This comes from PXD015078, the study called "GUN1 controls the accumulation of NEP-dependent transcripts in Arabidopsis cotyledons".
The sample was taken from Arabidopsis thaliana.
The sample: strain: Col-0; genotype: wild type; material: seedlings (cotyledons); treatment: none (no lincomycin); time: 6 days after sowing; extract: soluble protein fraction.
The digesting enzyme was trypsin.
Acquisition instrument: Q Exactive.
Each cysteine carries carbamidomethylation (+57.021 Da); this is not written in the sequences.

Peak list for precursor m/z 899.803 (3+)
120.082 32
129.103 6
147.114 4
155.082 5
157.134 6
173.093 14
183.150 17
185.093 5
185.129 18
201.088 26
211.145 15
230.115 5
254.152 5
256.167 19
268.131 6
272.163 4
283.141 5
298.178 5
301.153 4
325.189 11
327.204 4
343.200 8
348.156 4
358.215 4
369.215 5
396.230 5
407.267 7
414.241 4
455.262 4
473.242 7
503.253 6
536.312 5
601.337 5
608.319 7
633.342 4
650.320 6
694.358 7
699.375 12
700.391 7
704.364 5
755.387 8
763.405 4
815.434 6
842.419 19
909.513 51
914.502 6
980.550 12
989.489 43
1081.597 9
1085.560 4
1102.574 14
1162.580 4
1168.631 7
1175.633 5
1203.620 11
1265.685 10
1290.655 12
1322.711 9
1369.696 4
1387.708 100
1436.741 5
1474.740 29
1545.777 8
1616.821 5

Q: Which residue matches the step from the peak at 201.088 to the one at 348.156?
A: Between the peaks lies a gap of 147.068, matching phenylalanine (F), for which the residue mass is 147.068.

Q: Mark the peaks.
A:
  120.082 imm(F)
  129.103 y1-H2O+
  147.114 y1+
  173.093 a2+
  201.088 b2+
  343.200 internal DKV
  348.156 b3+
  358.215 internal FPI
  407.267 y3+
  455.262 y7++
  473.242 internal PIFD
  503.253 internal PIYE
  536.312 y4+
  601.337 internal PIFDK
  633.342 y11++
  650.320 internal PIYEF
  699.375 y5+
  763.405 internal PIYEFL
  909.513 y7+
  980.550 y8+
  1081.597 y9+
  1162.580 b10+
  1168.631 y10+
  1175.633 y21++
  1265.685 y11+
  1322.711 y12+
  1436.741 y13+
  1616.821 b15+

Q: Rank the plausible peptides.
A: AEFPIFDKVDVNGPSTAPIYEFLK (99%)

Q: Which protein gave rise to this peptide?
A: Phospholipid hydroperoxide glutathione peroxidase 1, chloroplastic (GPX1, P52032), residues 164 to 187 (other genes whose proteins hold it: 1).

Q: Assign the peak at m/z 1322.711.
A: The identity of the m/z 1322.711 peak is y12+: the last 12 residues (GPSTAPIYEFLK), charge 1+.

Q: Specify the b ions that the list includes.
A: b2, b3, b10 and b15.

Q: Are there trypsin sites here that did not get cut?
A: Yes: after K8 (1 in all).